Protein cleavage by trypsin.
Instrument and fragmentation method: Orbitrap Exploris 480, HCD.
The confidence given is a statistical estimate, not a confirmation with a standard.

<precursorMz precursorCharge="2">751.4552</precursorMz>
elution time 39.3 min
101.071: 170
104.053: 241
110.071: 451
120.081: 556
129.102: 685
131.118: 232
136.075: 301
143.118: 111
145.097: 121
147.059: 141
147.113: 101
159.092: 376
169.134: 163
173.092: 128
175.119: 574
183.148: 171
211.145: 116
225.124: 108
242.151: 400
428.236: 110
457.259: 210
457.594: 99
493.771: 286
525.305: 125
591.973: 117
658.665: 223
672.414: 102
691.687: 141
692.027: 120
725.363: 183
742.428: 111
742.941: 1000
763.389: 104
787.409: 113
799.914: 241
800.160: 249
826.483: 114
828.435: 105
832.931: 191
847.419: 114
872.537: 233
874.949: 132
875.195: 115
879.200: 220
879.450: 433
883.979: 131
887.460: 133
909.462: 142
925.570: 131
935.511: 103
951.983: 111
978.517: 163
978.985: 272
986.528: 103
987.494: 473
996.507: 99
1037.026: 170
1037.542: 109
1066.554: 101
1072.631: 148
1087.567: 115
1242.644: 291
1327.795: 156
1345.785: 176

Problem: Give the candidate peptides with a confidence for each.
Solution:
  RFLNVPVVFLAAR	0.99

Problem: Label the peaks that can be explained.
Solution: 742.941 [p-NH3^2], 175.119 [y1], 120.081 [imm F], 872.537 [y8], 1345.785 [y12], 1327.795 [b12], 1072.631 [b9], 925.570 [b8], 826.483 [b7]

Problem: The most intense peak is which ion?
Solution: The peak at m/z 742.941 belongs to p-NH3^2, i.e. the whole peptide after loss of ammonia.